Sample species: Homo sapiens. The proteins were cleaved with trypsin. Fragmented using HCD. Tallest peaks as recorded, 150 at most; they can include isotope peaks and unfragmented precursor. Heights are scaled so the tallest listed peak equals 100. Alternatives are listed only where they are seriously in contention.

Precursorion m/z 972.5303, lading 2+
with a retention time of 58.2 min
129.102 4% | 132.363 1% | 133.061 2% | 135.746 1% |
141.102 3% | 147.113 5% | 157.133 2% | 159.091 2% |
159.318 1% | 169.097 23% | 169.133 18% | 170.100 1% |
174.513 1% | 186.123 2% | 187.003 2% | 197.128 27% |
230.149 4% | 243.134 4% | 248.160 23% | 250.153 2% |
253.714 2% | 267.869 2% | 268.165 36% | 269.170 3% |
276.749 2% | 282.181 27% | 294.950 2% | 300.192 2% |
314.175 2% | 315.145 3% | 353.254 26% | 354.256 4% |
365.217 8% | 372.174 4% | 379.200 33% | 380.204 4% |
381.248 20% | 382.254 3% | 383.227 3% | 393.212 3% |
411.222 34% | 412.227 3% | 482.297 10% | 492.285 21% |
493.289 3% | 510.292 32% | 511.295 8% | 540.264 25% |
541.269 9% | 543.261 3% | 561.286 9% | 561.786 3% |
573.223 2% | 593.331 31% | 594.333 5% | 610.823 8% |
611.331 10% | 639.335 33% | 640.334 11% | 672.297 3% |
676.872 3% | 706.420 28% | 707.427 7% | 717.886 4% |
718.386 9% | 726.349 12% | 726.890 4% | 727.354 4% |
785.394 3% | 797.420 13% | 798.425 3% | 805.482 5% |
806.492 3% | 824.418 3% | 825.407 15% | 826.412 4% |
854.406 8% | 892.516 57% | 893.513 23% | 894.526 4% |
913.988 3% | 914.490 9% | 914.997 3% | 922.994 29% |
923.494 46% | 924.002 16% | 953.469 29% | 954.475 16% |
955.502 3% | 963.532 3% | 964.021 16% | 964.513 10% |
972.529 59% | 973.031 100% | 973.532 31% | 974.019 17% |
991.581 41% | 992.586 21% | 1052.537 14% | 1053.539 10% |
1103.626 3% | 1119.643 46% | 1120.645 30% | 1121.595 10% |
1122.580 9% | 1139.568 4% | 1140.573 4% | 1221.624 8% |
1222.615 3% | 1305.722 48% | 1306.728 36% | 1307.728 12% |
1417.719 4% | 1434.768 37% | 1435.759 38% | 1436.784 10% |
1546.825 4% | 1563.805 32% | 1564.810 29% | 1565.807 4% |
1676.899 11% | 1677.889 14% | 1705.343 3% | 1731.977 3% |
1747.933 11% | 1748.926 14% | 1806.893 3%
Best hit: VPALEEWQVSVLTLMTK, probability 99%
Molecular formula: C89H146N20O26S; Calculated mass: 1943.0438 Da; Error: +1.2 ppm; Backbone bonds with an ion: 16 of 16; From protein: Ret finger protein-like 4B (RFPL4B, Q6ZWI9); Residues: 58-74; Order not fixed by the main ion series: none
Assigned peaks: 129.102 (y1-H2O); 141.102 (internal PA-CO); 147.113 (y1); 159.091 (immonium W); 169.097 (internal PA); 169.133 (a2); 170.100 (internal PA 13C); 197.128 (b2); 230.149 (y2-H2O); 243.134 (internal LE); 248.160 (y2); 250.153 (b3-H2O); 268.165 (b3); 269.170 (b3 13C); 282.181 (internal PAL); 300.192 (internal SVL); 315.145 (internal WQ); 353.254 (a4); 354.256 (a4 13C); 372.174 (internal LEE); 379.200 (y3); 380.204 (y3 13C); 381.248 (b4); 382.254 (b4 13C); 411.222 (internal PALE); 412.227 (internal PALE 13C); 482.297 (a5); 492.285 (y4); 493.289 (y4 13C); 510.292 (b5); 511.295 (b5 13C); 540.264 (internal PALEE); 541.269 (internal PALEE 13C); 593.331 (y5); 594.333 (y5 13C); 639.335 (b6); 640.334 (b6 13C); 706.420 (y6); 707.427 (y6 13C); 717.886 (y12++); 726.349 (internal PALEEW); 727.354 (internal PALEEW 13C); 797.420 (a7); 798.425 (a7 13C); 805.482 (y7); 806.492 (y7 13C); 825.407 (b7); 826.412 (b7 13C); 892.516 (y8); 893.513 (y8 13C); 913.988 (y16-H2O++); 914.490 (y16-NH3++); 914.997 (y16-NH3++ 13C); 922.994 (y16++); 923.494 (y16++ 13C); 924.002 (y16++ 13C2); 953.469 (b8); 954.475 (b8 13C); 963.532 (precursor-H2O++); 964.021 (precursor-NH3++); 972.529 (precursor++); 973.031 (precursor++ 13C); 973.532 (precursor++ 13C2); 991.581 (y9); 992.586 (y9 13C); 1052.537 (b9); 1053.539 (b9 13C); 1119.643 (y10); 1120.645 (y10 13C); 1139.568 (b10); 1140.573 (b10 13C); 1221.624 (b11-NH3); 1305.722 (y11); 1306.728 (y11 13C); 1307.728 (y11 13C2); 1434.768 (y12); 1435.759 (b13-NH3); 1563.805 (y13); 1564.810 (y13 13C); 1565.807 (y13 13C2); 1676.899 (y14); 1677.889 (y14 13C); 1747.933 (y15); 1748.926 (y15 13C)